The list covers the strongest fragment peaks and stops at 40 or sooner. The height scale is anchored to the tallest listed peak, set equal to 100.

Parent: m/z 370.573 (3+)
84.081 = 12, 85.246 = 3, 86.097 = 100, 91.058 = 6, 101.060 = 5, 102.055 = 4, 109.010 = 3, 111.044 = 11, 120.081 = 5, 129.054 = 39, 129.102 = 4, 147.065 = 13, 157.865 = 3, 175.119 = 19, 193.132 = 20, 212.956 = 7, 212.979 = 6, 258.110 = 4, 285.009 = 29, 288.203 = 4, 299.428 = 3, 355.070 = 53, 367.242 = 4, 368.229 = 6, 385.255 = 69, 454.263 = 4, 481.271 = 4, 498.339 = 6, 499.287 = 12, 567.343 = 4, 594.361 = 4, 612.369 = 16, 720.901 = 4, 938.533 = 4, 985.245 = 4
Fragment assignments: 175.119 (y1), 288.203 (y2), 385.255 (y3), 193.132 (y3++), 498.339 (y4), 499.287 (b4), 612.369 (b5), 367.242 (y3-H2O), 368.229 (y3-NH3), 481.271 (b4-H2O), 594.361 (b5-H2O), 258.110 (QE internal), 84.081 (imm. K-NH3), 86.097 (imm. L/I), 102.055 (imm. E)
Proposed sequence: KLQELLPLR
Estimated probability: 0.99
Calculated monoisotopic mass: 1108.6968 Da | Bond coverage: 5 of 8 | Protein: Vitamin K-dependent gamma-carboxylase (GGCX, Q07175) | Position in protein: 326-334 | Observed mass: 1108.697 Da | Order not fixed by the main ion series: K1-E4

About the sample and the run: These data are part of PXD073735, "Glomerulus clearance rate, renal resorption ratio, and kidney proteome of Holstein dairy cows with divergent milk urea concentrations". Taxon: Bos taurus. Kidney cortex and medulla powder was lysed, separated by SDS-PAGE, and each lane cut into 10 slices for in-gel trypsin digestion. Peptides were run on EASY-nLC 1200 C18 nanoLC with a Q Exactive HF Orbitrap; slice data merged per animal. Conditions of this sample: strain: German Holstein; material: kidney cortex and medulla; medium: total mixed ration, 15% crude protein. For digestion, trypsin was used. Measurements were performed with Q Exactive HF as the instrument.